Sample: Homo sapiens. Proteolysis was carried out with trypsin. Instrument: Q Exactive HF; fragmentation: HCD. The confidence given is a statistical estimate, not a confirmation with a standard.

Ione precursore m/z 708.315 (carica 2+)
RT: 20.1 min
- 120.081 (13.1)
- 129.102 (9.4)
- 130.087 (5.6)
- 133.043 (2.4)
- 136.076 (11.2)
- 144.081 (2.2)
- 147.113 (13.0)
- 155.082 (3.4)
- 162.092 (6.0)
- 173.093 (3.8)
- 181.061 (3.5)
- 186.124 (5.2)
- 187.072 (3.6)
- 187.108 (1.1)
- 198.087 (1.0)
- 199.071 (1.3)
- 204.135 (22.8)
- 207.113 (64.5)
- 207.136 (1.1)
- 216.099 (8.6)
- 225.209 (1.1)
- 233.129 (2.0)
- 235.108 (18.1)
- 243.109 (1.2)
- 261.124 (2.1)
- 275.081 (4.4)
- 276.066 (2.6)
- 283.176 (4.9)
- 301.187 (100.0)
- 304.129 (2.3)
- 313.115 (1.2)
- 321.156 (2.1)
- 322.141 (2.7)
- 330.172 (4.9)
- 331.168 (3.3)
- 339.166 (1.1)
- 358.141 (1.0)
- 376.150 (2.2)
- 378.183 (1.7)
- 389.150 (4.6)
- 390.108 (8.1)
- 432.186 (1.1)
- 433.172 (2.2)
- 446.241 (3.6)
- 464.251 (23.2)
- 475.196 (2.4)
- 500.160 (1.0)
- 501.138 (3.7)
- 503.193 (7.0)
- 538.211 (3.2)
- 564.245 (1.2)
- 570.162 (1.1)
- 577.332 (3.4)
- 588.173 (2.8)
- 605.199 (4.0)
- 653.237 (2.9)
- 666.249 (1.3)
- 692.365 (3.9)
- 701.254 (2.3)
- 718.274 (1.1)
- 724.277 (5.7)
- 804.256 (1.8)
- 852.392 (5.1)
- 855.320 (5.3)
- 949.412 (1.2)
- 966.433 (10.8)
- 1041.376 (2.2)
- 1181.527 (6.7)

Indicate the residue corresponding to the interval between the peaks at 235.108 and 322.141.
Difference 87.033, in line with serine (S) (residue mass 87.032).

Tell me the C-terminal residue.
Lysine [K].

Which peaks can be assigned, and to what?
147.113 y1, 204.135 y2, 301.187 y3, 464.251 y4, 577.332 y5, 692.365 y6, 852.392 y7, 966.433 y8, 1181.527 y10, 235.108 b2, 322.141 b3, 564.245 b5, 724.277 b6, 129.102 y1-H2O, 130.087 y1-NH3, 186.124 y2-H2O, 187.108 y2-NH3, 283.176 y3-H2O, 446.241 y4-H2O, 949.412 y8-NH3, 304.129 b3-H2O, 432.186 b4-H2O, 433.172 b4-NH3, 207.113 a2, 155.082 PG internal, 198.087 SQ-H2O internal, 216.099 SQ internal, 233.129 YP-CO internal, 243.109 QN internal, 261.124 YP internal, 275.081 NC[Carbamidomethyl] internal, 276.066 C[Carbamidomethyl]D internal, 389.150 C[Carbamidomethyl]DI internal, 390.108 NC[Carbamidomethyl]D internal, 503.193 NC[Carbamidomethyl]DI internal, 120.081 imm(F), 133.043 imm(C(cam)), 136.076 imm(Y)

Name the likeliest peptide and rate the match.
SFSQNC[Carbamidomethyl]DIYPGK [0.99]

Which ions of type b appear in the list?
b2, b3, b5 and b6.

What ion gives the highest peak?
The peak at m/z 301.187 is y3: the last 3 residues (PGK), charge 1+.

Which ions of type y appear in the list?
y1, y2, y3, y4, y5, y6, y7, y8 and y10.

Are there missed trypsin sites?
There are none.